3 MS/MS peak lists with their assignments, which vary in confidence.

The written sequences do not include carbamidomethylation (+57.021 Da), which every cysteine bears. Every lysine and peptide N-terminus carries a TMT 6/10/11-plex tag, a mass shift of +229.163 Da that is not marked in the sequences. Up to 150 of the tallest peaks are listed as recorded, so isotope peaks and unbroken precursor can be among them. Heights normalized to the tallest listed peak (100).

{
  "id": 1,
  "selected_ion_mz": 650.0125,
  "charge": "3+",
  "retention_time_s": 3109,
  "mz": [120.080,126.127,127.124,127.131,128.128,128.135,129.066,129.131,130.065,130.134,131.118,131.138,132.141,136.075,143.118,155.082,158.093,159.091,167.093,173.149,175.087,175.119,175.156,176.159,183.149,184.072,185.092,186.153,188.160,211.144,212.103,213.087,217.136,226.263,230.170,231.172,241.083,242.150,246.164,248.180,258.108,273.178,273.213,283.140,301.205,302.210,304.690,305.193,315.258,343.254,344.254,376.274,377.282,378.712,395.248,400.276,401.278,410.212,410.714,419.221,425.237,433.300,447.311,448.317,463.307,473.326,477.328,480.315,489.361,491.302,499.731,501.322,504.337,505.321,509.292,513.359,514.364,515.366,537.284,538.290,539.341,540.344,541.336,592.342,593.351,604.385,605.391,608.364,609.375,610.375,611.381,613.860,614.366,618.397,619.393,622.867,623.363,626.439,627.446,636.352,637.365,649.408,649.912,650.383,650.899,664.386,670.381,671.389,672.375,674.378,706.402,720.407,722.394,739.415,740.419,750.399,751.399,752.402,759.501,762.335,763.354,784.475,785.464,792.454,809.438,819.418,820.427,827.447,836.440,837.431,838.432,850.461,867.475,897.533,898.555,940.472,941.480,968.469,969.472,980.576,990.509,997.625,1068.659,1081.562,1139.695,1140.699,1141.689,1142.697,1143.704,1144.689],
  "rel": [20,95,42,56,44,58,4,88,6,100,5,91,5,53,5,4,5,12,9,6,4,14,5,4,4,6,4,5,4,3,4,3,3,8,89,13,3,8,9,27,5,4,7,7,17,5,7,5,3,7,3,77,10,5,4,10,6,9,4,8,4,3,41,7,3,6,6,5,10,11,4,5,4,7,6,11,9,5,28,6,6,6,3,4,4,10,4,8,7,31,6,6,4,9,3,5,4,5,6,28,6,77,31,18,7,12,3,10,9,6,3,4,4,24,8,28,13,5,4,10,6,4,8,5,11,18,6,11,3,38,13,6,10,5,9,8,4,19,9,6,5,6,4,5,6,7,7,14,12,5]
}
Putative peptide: unknown
Neutral mass: 1947.016 Da

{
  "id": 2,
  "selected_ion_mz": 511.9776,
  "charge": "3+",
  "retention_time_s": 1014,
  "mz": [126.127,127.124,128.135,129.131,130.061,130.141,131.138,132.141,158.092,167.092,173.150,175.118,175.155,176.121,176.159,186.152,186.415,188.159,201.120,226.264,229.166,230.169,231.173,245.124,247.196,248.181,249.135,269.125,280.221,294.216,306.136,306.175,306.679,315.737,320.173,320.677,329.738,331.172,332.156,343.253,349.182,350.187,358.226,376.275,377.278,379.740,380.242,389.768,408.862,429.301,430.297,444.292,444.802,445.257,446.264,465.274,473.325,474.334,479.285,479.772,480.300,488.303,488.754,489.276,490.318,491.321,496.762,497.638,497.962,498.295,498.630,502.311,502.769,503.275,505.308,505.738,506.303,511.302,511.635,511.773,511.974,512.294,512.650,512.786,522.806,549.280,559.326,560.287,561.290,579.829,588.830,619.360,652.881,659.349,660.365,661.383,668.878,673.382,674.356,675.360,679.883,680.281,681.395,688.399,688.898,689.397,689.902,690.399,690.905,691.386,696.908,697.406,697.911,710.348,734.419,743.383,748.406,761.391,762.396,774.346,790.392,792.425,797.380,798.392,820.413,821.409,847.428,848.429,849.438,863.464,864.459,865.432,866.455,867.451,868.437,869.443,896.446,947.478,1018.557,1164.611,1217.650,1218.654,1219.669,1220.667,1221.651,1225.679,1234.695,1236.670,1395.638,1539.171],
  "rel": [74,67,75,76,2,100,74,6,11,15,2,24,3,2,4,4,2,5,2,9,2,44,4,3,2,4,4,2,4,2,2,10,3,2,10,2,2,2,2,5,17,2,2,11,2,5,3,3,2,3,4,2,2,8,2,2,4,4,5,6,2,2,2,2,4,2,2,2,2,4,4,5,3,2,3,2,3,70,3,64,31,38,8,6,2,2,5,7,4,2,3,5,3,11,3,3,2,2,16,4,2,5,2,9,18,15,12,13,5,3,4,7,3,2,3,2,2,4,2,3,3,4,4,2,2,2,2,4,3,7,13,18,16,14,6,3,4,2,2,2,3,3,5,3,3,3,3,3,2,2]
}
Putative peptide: KAQEENK
Match probability: 80%
Neutral mass: 1532.911 Da
Annotated peaks: [(130.14, "reporter"), (129.13, "reporter"), (128.14, "reporter"), (131.14, "reporter"), (126.13, "reporter"), (127.12, "reporter"), (230.17, "tag ion"), (511.97, "prec+++"), (376.28, "y1+"), (132.14, "reporter M+1"), (619.36, "y3+"), (231.17, "tag ion M+1"), (490.32, "y2+"), (506.30, "prec-NH3+++"), (522.81, "b5++"), (294.22, "b1++"), (579.83, "b6++"), (748.41, "y4+"), (329.74, "b2++"), (377.28, "y1+ M+1"), (491.32, "y2+ M+1")]

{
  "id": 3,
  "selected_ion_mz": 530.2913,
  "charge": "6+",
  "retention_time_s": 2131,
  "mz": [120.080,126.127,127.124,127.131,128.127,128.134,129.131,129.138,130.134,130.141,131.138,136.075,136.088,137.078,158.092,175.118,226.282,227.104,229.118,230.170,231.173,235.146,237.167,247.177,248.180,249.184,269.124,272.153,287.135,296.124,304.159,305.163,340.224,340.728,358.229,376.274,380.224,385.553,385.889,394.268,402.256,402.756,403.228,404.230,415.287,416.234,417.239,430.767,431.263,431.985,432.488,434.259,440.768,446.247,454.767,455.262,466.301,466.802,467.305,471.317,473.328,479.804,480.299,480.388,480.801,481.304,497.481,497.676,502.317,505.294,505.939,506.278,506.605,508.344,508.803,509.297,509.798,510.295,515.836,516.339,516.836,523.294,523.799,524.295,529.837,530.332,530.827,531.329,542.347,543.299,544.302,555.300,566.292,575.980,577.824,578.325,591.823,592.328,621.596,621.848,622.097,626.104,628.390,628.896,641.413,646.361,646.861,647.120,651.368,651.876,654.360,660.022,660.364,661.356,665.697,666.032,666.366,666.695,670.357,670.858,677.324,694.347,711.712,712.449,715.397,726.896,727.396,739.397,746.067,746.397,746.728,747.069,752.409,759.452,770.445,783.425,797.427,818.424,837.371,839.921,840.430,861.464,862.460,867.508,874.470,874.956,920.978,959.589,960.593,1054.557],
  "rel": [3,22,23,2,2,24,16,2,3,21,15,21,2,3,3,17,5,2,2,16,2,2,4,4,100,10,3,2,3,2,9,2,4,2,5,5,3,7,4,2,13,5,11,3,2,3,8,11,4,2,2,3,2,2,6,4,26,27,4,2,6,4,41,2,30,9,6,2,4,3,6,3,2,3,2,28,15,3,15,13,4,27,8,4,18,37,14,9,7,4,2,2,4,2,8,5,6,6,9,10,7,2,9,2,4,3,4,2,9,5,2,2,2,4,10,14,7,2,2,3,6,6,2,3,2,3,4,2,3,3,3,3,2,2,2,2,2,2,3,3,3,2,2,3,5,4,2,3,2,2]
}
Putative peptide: not identified
Neutral mass: 3175.704 Da

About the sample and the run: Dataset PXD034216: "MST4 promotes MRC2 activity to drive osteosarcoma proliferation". The biological material was derived from Homo sapiens. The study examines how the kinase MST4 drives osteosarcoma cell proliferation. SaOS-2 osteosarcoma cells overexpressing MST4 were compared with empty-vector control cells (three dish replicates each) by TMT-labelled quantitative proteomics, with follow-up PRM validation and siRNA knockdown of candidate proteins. Sample conditions: strain: SaOS-2; material: osteosarcoma cells; tmt mix: MST4 overexpression and empty vector control, three replicates each. Peptides were produced with trypsin as the protease. Spectra from Orbitrap Fusion, fragmentation method HCD.